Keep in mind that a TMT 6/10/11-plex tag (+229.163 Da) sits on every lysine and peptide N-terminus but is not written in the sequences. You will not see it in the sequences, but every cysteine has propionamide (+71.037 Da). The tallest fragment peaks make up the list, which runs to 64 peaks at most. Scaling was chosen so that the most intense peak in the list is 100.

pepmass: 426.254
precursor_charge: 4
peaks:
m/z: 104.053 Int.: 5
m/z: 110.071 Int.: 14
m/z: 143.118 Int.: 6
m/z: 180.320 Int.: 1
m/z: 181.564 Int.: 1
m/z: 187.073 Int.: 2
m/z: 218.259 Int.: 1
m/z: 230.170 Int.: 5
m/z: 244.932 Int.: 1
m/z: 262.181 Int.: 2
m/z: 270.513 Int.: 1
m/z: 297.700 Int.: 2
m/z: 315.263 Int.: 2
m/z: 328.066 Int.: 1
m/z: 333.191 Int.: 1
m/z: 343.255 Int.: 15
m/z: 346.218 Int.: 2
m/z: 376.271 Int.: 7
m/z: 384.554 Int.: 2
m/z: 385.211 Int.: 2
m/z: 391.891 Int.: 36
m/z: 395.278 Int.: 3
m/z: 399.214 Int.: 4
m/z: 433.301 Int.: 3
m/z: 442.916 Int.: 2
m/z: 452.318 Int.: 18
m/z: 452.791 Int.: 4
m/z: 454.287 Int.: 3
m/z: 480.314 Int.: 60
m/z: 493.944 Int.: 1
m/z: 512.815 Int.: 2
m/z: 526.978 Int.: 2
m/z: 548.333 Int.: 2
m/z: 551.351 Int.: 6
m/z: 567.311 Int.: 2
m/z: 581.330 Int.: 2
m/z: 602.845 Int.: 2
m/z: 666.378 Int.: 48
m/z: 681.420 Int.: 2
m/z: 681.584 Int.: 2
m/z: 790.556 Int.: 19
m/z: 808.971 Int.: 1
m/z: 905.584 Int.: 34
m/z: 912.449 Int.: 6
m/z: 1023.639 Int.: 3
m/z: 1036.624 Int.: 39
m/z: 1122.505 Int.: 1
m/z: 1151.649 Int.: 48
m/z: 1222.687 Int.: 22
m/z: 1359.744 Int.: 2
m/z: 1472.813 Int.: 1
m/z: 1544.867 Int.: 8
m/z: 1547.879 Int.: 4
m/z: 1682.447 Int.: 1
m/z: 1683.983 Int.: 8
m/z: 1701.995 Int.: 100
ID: IHADMDGKK - 0.99
Elemental formula: C66[13C]12H131N16[15N]3O20S
Theoretical neutral mass: 1700.9852 Da
Matched intensity: 79%
Protein match: PH and SEC7 domain-containing protein 3 (Psd3, Q2PFD7)
Species: Mus musculus
Precursor neutral mass: 1700.987 Da
Stretches of unproven order: G7-K8
Peaks accounted for:
* 790.556 = y3 +GKK
* 905.584 = y4 +D
* 1036.624 = y5 +M
* 1151.649 = y6 +D
* 384.554 = y6+++
* 1222.687 = y7 +A
* 1359.744 = y8 +H
* 343.255 = b1 +I
* 480.314 = b2 +H
* 551.351 = b3 +A
* 666.378 = b4 +D
* 399.214 = b5++ +M
* 912.449 = b6 +D
* 442.916 = b8+++ +GK
* 602.845 = y7-H2O++
* 315.263 = a1
* 452.318 = a2
* 1701.995 = p
* 187.073 = internal AD
* 104.053 = imm. M
* 110.071 = imm. H
* 230.170 = intact tag

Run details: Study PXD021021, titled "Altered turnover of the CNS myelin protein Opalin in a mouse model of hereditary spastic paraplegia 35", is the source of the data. The sample derives from Mus musculus. Conditions of this sample: material: brain myelin; mixed conditions: wild type and FA2H knockout at 6, 13 and 17 months. The proteins had been digested by trypsin. Spectra were acquired on LTQ Orbitrap Velos. Note that fragments of known charge are reported as if singly charged.